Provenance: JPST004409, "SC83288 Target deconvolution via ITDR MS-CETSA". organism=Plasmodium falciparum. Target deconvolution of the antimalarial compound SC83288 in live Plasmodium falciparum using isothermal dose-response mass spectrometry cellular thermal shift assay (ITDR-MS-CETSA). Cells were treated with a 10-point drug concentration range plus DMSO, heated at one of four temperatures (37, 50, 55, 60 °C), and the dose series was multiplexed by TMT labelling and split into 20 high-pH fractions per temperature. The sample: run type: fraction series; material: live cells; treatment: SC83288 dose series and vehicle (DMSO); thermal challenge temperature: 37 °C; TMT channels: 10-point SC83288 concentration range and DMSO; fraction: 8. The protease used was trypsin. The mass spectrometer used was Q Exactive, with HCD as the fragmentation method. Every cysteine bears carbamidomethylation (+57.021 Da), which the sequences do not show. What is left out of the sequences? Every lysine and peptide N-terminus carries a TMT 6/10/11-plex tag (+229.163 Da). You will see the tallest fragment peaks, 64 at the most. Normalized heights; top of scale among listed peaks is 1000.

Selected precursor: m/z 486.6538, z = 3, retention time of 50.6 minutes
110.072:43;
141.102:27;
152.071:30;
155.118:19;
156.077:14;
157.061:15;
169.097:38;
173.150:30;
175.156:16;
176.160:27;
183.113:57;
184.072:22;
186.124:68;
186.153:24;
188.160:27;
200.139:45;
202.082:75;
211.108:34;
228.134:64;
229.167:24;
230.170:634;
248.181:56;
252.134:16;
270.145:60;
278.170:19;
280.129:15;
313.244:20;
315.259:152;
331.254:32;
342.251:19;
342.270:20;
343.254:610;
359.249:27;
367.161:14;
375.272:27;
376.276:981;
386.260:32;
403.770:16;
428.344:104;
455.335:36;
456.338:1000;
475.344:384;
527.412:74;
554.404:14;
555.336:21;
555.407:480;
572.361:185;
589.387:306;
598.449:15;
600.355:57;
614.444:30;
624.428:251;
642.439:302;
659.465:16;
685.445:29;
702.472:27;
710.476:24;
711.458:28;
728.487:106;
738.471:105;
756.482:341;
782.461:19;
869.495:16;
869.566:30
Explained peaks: 456.34 (b2), 376.28 (y1), 230.17 (cleaved tag), 343.25 (b1), 555.41 (b3), 475.34 (y2), 756.48 (b5), 589.39 (y3), 642.44 (b4), 624.43 (b4-18), 572.36 (y3-17), 315.26 (a1), 728.49 (a5), 738.47 (b5-18), 428.34 (a2), 202.08 (SN internal), 527.41 (a3), 228.13 (NL internal), 200.14 (NL-28 internal), 614.44 (a4), 869.57 (b6), 685.45 (y4-17), 359.25 (y1-17), 702.47 (y4), 184.07 (SN-18 internal)
Candidate: LLVSNLNVK 99%
Calculated monoisotopic mass: 1456.9383 Da
Precursor error: +0.9 ppm
Bonds covered: 8 of 8
From protein: L-dopachrome isomerase (Q6Q3H7)
Species: Plasmodium falciparum
Precursor neutral mass: 1456.940 Da